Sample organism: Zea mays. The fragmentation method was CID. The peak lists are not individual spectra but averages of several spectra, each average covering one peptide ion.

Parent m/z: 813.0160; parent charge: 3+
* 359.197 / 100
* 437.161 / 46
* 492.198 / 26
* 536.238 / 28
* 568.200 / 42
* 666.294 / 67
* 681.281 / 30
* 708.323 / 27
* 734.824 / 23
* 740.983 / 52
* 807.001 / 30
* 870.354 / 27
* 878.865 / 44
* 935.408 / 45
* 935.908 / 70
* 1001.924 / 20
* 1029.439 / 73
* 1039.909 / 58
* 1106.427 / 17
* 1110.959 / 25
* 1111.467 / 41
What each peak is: 359.197 y_3 +PSR, 708.323 y_6 +YAD, 536.238 y_9 2+ +PHE, 666.294 y_11 2+ +PY, 734.824 y_12 2+ +H, 878.865 y_14 2+ +QC(+57.02), 935.408 y_15 2+ +L, 1029.439 y_17 2+ +GM, 1110.959 y_18 2+ +Y, 740.983 y_18 3+, 437.161 b_4, 568.200 b_5 +M, 681.281 b_6 +L, 1106.427 b_9 +QC(+57.02)H, 1039.909 b_17 2+, 870.354 y_14-NH3 2+, 807.001 p-H2O 3+, 935.908 y_15 2+ iso1, 1111.467 y_18 2+ iso1
Peptide call: DTYGMLQC(+57.02)HPYPHEYADPSR
Probability correct: 99%
Chemical formula: C106H149N29O34S2
Calculated monoisotopic mass: 2436.0263 Da
Bond coverage: 10 of 19